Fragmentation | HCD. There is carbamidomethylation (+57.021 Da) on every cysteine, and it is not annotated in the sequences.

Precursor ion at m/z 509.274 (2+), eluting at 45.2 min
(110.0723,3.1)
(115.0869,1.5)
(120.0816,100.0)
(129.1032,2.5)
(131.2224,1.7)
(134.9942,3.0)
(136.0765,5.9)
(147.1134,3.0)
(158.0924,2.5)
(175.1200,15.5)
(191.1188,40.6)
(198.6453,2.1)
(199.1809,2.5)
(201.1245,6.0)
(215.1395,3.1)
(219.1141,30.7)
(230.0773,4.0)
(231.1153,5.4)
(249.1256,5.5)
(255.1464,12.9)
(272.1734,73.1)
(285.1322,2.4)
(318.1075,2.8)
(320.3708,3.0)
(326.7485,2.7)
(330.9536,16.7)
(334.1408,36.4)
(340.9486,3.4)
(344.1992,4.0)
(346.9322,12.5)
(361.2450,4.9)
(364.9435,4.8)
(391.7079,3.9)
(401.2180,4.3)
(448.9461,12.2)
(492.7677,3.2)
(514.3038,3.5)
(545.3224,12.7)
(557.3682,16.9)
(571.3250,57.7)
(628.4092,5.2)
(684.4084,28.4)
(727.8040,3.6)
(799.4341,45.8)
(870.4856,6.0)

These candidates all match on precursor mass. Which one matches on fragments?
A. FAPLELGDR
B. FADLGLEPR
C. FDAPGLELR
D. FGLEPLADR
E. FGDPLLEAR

B, i.e. FADLGLEPR. Matched b and y ions: 3 for A, 9 for B, 3 for C, 2 for D and 1 for E.

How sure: secure
Peaks accounted for:
y1: 175.1200
y2: 272.1734
y3: 401.2180
y4: 514.3038
y5: 571.3250
y6: 684.4084
y7: 799.4341
y8: 870.4856
b2: 219.1141
b3: 334.1408
y1-NH3: 158.0924
y2-NH3: 255.1464
y7-NH3^2+: 391.7079
a2: 191.1188
imm. F: 120.0816